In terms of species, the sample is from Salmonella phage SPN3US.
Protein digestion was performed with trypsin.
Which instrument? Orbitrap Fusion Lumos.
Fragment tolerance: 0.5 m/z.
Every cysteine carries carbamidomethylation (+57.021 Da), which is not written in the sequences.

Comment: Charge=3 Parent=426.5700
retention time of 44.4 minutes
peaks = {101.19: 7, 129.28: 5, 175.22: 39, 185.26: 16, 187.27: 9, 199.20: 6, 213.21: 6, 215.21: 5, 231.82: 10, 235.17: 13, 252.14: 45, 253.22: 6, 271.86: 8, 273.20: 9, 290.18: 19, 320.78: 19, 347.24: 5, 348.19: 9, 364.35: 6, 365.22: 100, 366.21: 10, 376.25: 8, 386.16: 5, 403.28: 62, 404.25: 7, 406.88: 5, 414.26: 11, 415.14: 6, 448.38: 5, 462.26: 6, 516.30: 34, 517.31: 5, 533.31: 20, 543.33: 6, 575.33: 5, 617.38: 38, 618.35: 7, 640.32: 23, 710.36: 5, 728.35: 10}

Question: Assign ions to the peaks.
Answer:
m/z 175.22: y1
m/z 290.18: y2
m/z 403.28: y3
m/z 516.30: y4
m/z 617.38: y5
m/z 252.14: b2
m/z 365.22: b3
m/z 462.26: b4
m/z 231.82: b4^2
m/z 533.31: b5
m/z 273.20: y2-NH3
m/z 386.16: y3-NH3
m/z 364.35: y6-H2O^2
m/z 448.38: y8-H2O^2
m/z 235.17: b2-NH3
m/z 347.24: b3-H2O
m/z 348.19: b3-NH3
m/z 543.33: b10-H2O^2
m/z 366.21: b3 13C
m/z 404.25: y3 13C
m/z 517.31: y4 13C
m/z 618.35: y5 13C

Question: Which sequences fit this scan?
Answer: NHIPAQTLIDR
Confidence: 0.99
Other possibilities: none found

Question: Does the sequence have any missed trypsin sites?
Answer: Missed sites: 0.